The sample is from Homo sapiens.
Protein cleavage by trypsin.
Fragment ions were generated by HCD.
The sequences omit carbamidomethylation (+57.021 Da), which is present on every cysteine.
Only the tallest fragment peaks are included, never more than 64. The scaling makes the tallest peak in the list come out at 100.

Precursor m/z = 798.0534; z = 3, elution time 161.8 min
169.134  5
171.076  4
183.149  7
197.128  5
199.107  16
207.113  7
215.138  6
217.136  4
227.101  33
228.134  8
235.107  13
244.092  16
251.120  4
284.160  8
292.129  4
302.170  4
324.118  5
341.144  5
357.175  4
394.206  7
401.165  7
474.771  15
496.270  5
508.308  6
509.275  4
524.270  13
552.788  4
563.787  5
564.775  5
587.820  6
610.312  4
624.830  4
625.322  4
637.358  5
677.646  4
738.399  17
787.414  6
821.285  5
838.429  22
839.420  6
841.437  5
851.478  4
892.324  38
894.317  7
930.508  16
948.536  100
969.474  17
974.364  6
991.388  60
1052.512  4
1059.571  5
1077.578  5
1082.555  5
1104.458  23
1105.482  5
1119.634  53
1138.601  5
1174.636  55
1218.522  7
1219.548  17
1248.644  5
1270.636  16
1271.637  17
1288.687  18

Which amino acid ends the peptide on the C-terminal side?
Residue: lysine (K).

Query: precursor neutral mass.
(m/z − 1.00728) × 3 = 2391.138 Da.

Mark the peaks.
524.270 [y4+], 637.358 [y5+ +L], 738.399 [y6+ +T], 851.478 [y7+ +I], 948.536 [y8+ +P], 474.771 [y8++], 1077.578 [y9+ +E], 1174.636 [y10+ +P], 587.820 [y10++], 1288.687 [y11+ +N], 821.285 [b7+], 892.324 [b8+ +A], 991.388 [b9+ +V], 1218.522 [b11+ +IN], 1059.571 [y9-H2O+], 1271.637 [y11-NH3+], 227.101 [b2-NH3+], 341.144 [b3-H2O+], 171.076 [b3-H2O++], 974.364 [b9-NH3+], 197.128 [int(IT-H2O)], 215.138 [int(IT)], 228.134 [int(IN)]

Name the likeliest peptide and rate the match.
KDDNMGCAVINPEPITLTFEK
Match confidence: 99%

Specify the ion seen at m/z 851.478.
The signal at m/z 851.478 corresponds to y7+, namely the last 7 residues (ITLTFEK), charge 1+.

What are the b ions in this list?
b7, b8, b9 and b11.

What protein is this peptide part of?
Protein TASOR 2 (TASOR2, Q5VWN6), residues 1038 to 1058.

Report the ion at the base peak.
m/z 948.536 represents y8+, namely the last 8 residues (PITLTFEK), charge 1+.